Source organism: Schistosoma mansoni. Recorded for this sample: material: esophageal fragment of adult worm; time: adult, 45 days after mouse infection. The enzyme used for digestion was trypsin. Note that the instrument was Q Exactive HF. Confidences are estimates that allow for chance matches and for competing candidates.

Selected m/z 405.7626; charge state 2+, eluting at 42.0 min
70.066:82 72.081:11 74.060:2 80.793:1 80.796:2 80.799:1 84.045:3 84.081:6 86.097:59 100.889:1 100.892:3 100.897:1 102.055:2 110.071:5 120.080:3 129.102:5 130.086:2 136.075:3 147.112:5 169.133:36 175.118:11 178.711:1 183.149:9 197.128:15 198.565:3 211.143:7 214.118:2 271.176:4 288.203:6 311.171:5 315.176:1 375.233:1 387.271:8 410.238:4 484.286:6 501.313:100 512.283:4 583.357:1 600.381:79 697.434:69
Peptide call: LPVNVLR (almost certain)
Modified residues: none | Share of listed intensity explained: 90% | Bond coverage: 6 of 6 | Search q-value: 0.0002 | Order taken from the database: none
Peaks accounted for: 501.313 [y4]; 70.066 [P immonium]; 600.381 [y5]; 697.434 [y6]; 86.097 [L/I immonium]; 169.133 [int. PV-CO]; 197.128 [int. PV]; 175.118 [y1]; 72.081 [V immonium]; 183.149 [a2]; 387.271 [y3]; 211.143 [b2]; 484.286 [y4-NH3]; 288.203 [y2]; 311.171 [int. PVN]; 410.238 [int. PVNV]; 271.176 [y2-NH3]; 214.118 [int. VN]; 583.357 [y5-NH3]